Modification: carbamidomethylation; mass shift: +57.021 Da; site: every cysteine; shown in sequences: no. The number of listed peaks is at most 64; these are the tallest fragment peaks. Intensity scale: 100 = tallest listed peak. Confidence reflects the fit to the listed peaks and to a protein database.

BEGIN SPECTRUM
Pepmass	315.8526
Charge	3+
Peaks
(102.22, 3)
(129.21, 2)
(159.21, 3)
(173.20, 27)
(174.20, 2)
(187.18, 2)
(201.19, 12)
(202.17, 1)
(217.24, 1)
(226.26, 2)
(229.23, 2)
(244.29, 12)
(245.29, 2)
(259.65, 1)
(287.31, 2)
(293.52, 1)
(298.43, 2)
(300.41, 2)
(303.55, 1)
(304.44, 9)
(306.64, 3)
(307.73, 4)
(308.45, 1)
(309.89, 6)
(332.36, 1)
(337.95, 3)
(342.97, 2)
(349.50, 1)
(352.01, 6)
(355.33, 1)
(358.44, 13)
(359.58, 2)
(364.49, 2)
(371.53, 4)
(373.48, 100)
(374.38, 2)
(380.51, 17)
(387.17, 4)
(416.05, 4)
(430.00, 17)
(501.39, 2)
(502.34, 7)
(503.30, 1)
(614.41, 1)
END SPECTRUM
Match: SLMLKEPK (99%)
PTMs: none
Formula: C42H76N10O12S
Precursor mass error: -0.5 ppm
Share of listed intensity explained: 64%
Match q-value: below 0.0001
Neutral mass: 944.536 Da
Order not shown by the fragments: L4-E6, P7-K8
Explained peaks: y2 = 244.29 | y5(2+) = 307.73 | y7(2+) = 430.00 | b2 = 201.19 | b6(2+) = 352.01 | y1-H2O = 129.21 | a2 = 173.20 | a3 = 304.44 | y6(2+) or y3 = 373.48

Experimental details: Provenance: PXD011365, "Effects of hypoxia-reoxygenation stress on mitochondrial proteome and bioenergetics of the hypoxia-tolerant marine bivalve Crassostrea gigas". The material is from Magallana gigas. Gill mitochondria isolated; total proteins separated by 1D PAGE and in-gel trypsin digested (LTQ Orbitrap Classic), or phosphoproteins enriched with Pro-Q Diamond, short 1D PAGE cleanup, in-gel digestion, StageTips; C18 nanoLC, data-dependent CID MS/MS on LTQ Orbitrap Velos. Conditions of this sample: material: gill mitochondria; extract: phosphoprotein-enriched mitochondrial proteins. The digestion used trypsin. Fragment m/z values are accurate only to about 0.5.